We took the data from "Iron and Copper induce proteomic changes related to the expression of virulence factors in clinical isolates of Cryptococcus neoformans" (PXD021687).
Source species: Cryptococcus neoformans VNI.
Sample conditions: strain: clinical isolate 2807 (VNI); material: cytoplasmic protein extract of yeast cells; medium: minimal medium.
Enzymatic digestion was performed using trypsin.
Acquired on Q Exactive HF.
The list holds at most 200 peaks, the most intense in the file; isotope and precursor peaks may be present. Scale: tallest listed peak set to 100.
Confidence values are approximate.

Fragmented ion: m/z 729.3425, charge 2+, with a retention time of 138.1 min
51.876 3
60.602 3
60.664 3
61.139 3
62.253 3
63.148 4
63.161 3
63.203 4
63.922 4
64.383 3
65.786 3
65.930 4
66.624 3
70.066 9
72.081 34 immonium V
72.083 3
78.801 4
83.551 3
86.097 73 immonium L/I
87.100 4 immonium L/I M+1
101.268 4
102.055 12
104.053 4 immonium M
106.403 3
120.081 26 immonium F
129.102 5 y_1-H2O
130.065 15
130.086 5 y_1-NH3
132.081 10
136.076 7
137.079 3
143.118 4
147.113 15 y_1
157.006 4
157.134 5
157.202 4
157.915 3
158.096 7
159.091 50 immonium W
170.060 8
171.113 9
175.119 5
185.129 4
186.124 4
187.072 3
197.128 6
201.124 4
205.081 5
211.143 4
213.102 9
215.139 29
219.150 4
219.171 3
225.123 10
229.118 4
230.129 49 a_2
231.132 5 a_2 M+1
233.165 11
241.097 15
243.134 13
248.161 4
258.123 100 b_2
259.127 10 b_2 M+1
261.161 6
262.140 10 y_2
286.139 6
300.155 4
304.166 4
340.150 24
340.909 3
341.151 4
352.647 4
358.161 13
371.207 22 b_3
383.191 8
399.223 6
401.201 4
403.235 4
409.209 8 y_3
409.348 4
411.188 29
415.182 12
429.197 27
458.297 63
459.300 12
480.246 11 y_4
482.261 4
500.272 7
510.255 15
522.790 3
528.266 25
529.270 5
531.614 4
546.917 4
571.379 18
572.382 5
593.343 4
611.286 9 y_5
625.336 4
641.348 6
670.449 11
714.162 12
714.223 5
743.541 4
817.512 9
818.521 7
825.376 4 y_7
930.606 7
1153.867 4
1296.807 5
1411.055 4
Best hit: WALFDDVMAFDK
Est. probability: 99%
Formula: C69H96N14O19S
Calculated monoisotopic mass: 1456.6697 Da
Error: +0.5 ppm
Bonds covered: 8 of 11
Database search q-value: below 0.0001
Protein match: Transaldolase (CNAG_01984, J9VV89)
Residues whose order the peaks leave open: W1-A2, F4-D5, D6-V7
Further peaks fit a co-eluting peptide: EIDAVLFVLPITK (2+), giving b_2 243.13, y_2 248.16, b_3 358.16, b_4 429.20, y_4 458.30, b_5 528.27, y_5 571.38, b_6 641.35, y_6 670.45, y_7 817.51, y_8 930.61